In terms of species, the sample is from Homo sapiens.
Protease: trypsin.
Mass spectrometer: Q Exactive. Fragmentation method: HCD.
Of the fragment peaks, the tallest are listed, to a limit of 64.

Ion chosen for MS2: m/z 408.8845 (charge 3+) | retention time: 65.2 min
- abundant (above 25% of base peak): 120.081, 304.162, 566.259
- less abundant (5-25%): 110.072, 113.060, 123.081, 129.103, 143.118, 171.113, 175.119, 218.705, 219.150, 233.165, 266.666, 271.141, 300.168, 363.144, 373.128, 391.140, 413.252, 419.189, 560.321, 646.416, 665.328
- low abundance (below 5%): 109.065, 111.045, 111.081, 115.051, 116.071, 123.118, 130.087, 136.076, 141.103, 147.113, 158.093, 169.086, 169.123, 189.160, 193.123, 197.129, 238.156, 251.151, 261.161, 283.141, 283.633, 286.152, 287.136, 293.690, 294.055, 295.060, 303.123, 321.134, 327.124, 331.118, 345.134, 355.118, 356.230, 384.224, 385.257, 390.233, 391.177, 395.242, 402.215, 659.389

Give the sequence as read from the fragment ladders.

The precursor at m/z 408.8845, charge 3+, has a neutral mass of 1223.632 Da.

With water plus a proton (19.018) as the starting point, the y ladder from the C-terminus reads:
y1 175.119: +156.101 = R
y2 304.162: +129.043 = E
y3 419.189: +115.027 = D
y4 566.259: +147.070 = F
y5 665.328: +99.069 = V
What is left from the last y ion to MH+: 559.31 = a gap, left open

b ions: N-terminus first, starting mass one proton (1.007):
b2 300.168: +299.161 = perhaps L/I + W (order unknown)
b3 413.252: +113.084 = L/I
b4 560.321: +147.069 = F
b5 659.389: +99.068 = V

Together the steps give {299.161}LFVFDER, with each open stretch written as its mass. Mass does not tell L from I, so L stands for either.

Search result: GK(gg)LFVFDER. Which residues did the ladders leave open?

299.161 Da is GK(gg), whose residues add up to 299.159.
Calculated mass 1223.630 Da; observed 1223.632 Da.

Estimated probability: 99%
What each peak is: 120.08 imm. F, 158.09 y1-NH3, 175.12 y1, 233.17 internal LF-CO, 261.16 internal LF, 283.14 b2-NH3, 283.63 y4 2+, 286.15 y2-H2O, 287.14 y2-NH3, 300.17 b2, 304.16 y2, 356.23 internal K(gg)L, 385.26 a3, 395.24 b3-H2O, 413.25 b3, 419.19 y3, 560.32 b4, 566.26 y4, 659.39 b5, 665.33 y5